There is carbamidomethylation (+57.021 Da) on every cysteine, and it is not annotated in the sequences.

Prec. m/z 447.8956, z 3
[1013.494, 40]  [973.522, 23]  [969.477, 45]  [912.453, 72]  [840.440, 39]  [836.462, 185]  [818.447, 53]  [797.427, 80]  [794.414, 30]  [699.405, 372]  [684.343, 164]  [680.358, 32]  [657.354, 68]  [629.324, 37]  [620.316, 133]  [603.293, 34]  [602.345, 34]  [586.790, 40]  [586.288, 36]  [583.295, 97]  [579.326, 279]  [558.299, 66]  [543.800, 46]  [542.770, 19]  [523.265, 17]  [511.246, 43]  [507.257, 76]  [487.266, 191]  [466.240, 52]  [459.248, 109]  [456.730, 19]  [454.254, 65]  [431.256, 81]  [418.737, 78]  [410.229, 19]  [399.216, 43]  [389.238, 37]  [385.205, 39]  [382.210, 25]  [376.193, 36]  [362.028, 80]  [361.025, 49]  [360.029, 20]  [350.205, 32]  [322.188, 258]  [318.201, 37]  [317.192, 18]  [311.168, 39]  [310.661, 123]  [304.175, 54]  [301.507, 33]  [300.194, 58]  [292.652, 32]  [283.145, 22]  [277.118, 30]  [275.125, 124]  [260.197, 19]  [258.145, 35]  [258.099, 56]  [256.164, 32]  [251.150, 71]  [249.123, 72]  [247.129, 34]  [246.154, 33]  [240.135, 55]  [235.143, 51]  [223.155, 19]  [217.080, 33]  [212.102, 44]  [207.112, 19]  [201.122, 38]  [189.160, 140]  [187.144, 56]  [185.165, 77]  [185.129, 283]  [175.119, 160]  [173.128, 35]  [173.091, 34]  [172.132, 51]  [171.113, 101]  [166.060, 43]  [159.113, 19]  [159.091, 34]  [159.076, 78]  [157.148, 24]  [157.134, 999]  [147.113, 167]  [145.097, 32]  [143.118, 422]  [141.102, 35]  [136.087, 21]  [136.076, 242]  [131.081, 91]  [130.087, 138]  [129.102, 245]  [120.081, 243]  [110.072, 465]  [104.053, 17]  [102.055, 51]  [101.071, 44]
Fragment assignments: 175.119 (y1); 246.154 (y2); 317.192 (y3); 454.254 (y4); 583.295 (y5); 684.343 (y6); 797.427 (y7); 399.216 (y7^2+); 912.453 (y8); 456.730 (y8^2+); 1013.494 (y9); 507.257 (y9^2+); 542.770 (y10^2+); 586.288 (y11^2+); 171.113 (b2); 258.145 (b3); 283.145 (y5-18^2+); 240.135 (b3-18); 311.168 (b4-18); 143.118 (a2); 102.055 (E immonium); 110.072 (H immonium); 586.790 (y11^2+ isotope)
Possible peptides:
1. GLSATDLTEHAAR (0.99)
Elemental formula: C55H92N18O21
Calculated monoisotopic mass: 1340.6684 Da
Mass error: -2.6 ppm
Explained intensity: 24%
Bonds covered: 11 of 12
Stretches of unproven order: G1-L2

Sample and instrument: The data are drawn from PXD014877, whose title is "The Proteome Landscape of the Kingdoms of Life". Enzyme: trypsin. Instrument: Q Exactive (fragmentation by HCD).